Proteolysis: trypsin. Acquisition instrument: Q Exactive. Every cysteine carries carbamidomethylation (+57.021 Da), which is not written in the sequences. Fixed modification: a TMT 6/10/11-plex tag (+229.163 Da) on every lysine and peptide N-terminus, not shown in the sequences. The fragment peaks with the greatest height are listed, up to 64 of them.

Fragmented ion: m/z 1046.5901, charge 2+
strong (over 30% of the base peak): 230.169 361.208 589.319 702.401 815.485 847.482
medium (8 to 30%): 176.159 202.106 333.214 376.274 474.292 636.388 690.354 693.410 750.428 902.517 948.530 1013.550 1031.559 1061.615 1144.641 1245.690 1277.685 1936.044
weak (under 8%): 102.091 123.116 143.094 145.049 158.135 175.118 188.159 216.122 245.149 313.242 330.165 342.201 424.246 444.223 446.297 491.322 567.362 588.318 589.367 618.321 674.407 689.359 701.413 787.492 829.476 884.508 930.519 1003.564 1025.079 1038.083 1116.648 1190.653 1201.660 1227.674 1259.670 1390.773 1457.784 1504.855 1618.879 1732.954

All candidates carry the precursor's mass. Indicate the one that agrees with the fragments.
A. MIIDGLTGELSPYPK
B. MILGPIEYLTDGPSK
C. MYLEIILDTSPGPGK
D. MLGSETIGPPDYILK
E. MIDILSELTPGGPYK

Which one? E, MIDILSELTPGGPYK. Matching the b and y ions to the spectrum gives 7 for A, 4 for B, 2 for C, 4 for D and 20 for E.

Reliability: 0.99
Fragment ions:
230.169 → cleaved tag
330.165 → LSE internal
333.214 → a1+
342.201 → IDI internal
361.208 → b1+
376.274 → y1+
446.297 → a2+
474.292 → b2+
589.319 → b3+
636.388 → y3+
674.407 → a4+
693.410 → y4+
702.401 → b4+
750.428 → y5+
787.492 → a5+
815.485 → b5+
847.482 → y6+
884.508 → b6-H2O+
902.517 → b6+
930.519 → y7-H2O+
948.530 → y7+
1003.564 → a7+
1013.550 → b7-H2O+
1031.559 → b7+
1061.615 → y8+
1116.648 → a8+
1144.641 → b8+
1190.653 → y9+
1227.674 → b9-H2O+
1245.690 → b9+
1259.670 → y10-H2O+
1277.685 → y10+
1390.773 → y11+
1618.879 → y13+